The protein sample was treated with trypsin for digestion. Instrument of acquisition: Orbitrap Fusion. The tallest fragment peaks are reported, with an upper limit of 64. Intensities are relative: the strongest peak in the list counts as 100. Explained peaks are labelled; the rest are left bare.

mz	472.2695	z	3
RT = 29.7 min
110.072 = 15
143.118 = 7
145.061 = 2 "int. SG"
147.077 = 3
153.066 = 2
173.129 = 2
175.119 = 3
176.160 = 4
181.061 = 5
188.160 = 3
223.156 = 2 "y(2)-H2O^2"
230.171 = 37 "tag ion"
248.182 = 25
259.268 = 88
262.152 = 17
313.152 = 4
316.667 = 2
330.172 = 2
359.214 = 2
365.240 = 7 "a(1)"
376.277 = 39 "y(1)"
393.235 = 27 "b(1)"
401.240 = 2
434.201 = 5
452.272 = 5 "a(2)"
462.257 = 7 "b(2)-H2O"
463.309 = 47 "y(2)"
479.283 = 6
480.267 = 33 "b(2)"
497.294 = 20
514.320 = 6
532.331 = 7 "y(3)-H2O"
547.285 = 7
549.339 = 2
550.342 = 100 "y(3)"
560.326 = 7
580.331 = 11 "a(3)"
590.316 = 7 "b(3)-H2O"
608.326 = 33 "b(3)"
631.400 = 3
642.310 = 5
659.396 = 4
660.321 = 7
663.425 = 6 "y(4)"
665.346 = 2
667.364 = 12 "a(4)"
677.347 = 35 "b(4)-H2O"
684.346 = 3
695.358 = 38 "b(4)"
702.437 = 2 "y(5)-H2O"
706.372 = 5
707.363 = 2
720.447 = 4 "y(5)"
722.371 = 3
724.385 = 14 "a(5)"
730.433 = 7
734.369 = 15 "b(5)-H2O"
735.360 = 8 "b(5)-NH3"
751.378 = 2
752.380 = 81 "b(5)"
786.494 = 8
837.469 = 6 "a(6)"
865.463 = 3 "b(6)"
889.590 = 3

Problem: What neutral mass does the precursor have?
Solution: 1413.787 Da, i.e. (m/z − 1.00728) × 3.

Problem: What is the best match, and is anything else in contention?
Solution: [TMT6plex]-YSQSGISSK[TMT6plex], very high, 99%

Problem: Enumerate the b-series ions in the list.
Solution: b1, b2, b3, b4, b5 and b6.

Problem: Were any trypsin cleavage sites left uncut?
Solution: No.